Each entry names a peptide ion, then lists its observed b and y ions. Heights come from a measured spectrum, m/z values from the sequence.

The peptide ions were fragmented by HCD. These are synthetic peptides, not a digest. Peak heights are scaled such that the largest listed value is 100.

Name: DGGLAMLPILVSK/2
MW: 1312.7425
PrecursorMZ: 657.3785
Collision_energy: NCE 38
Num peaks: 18
147.113 8 y1+
173.056 28 b2+
230.077 100 b3+
234.145 30 y2+
328.721 1 y6++
333.213 20 y3+
343.161 20 b4+
414.198 14 b5+
446.297 25 y4+
545.239 4 b6+
559.381 3 y5+
656.434 58 y6+
658.323 1 b7+
769.518 17 y7+
868.460 1 b9+
900.559 14 y8+
971.596 18 y9+
1084.680 1 y10+

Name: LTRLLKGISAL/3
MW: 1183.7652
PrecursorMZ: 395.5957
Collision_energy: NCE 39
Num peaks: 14
132.102 100 y1+
186.124 2 b3++
203.139 9 y2+
215.139 7 b2+
299.208 2 b5++
363.255 2 b6++
371.240 47 b3+
391.766 12 b7++
448.308 3 b8++
484.324 30 b4+
597.408 40 b5+
725.503 20 b6+
782.525 13 b7+
895.609 3 b8+

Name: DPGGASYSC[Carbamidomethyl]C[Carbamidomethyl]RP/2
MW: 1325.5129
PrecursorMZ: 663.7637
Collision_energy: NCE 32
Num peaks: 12
116.071 50 y1+
213.087 43 b2+
270.108 24 b3+
327.130 45 b4+
398.167 43 b5+
606.250 27 y11++
679.265 55 y5+
842.328 43 y6+
929.360 100 y7+
1000.398 48 y8+
1057.419 52 y9+
1114.440 79 y10+

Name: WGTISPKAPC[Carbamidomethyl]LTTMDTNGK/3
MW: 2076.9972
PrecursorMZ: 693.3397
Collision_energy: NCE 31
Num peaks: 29
147.113 12 y1+
204.134 22 y2+
244.108 43 b2+
318.177 24 y3+
345.156 54 b3+
419.225 52 y4+
469.758 4 b9++
534.252 44 y5+
545.272 4 b5+
549.774 4 b10++
606.316 5 b11++
619.281 43 y11++
665.292 57 y6+
718.847 14 y13++
766.340 91 y7+
767.374 91 y14++
810.890 68 y15++
841.457 12 b8+
867.388 100 y8+
917.956 22 y17++
937.942 11 b17++
946.466 49 y18++
980.472 26 y9+
1098.540 13 b10+
1140.502 11 y10+
1211.624 5 b11+
1237.555 73 y11+
1308.592 20 y12+
1533.740 3 y14+

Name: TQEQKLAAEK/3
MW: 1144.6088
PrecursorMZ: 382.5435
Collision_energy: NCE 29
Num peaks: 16
147.113 58 y1+
230.114 34 b2+
266.160 3 y5++
276.155 26 y2+
330.208 5 y6++
347.193 55 y3+
359.156 9 b3+
394.237 3 y7++
400.219 3 b7++
418.230 100 y4+
458.759 10 y8++
487.215 3 b4+
522.788 4 y9++
531.314 56 y5+
659.409 25 y6+
787.467 4 y7+

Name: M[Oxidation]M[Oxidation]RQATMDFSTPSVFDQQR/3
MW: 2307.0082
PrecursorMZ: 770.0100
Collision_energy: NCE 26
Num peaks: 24
175.119 6 y1+
303.178 3 y2+
431.236 9 y3+
441.685 2 b7++
488.746 50 y8++
499.199 30 b8++
539.270 10 y9++
546.263 9 y4+
572.733 9 b9++
616.249 9 b10++
666.773 3 b11++
693.331 29 y5+
751.323 2 b6+
792.400 10 y6+
879.432 13 y7+
882.363 4 b7+
976.485 100 y8+
997.390 10 b8+
1077.532 12 y9+
1144.458 10 b9+
1164.564 15 y10+
1231.490 5 b10+
1311.633 2 y11+
1332.538 17 b11+

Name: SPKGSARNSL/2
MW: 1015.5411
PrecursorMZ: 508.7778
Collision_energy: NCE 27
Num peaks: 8
132.102 14 y1+
185.092 18 b2+
313.187 12 b3+
416.735 100 y8++
443.230 13 b9++
465.262 47 y9++
704.369 71 y7+
832.464 18 y8+

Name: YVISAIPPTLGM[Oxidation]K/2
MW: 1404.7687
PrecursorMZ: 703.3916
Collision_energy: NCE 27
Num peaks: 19
147.113 1 y1+
263.139 28 b2+
294.148 1 y2+
351.170 1 y3+
376.223 6 b3+
380.207 3 y7++
436.749 1 y8++
463.255 3 b4+
464.254 1 y4+
534.292 17 b5+
565.301 1 y5+
572.326 1 y11++
647.376 6 b6+
662.354 3 y6+
759.407 100 y7+
872.491 15 y8+
943.528 7 y9+
1030.560 18 y10+
1143.644 10 y11+

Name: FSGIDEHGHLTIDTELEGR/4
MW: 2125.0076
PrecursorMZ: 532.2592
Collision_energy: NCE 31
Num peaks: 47
175.119 8 y1+
181.095 1 y3++
232.140 48 y2+
235.108 19 b2+
237.637 11 y4++
292.129 4 b3+
302.158 1 y5++
352.682 2 y6++
361.183 75 y3+
398.856 1 b11+++
405.213 2 b4+
466.738 2 y8++
474.267 100 y4+
474.893 3 b13+++
490.715 10 b9++
493.251 1 y13+++
508.576 1 b14+++
520.240 4 b5+
536.266 1 y14+++
547.257 9 b10++
574.608 1 y15+++
589.285 16 b16+++
597.781 21 b11++
603.310 34 y5+
631.310 3 y17+++
649.283 1 b6+
654.323 11 b12++
660.320 4 y18+++
704.357 25 y6+
711.836 28 b13++
739.373 4 y13++
762.360 8 b14++
786.342 2 b7+
803.895 2 y14++
819.384 27 y7+
826.881 5 b15++
843.363 2 b8+
861.408 5 y15++
917.950 1 y16++
932.468 7 y8+
946.461 3 y17++
980.422 5 b9+
1033.516 4 y9+
1093.506 4 b10+
1146.600 1 y10+
1194.554 2 b11+
1307.638 1 b12+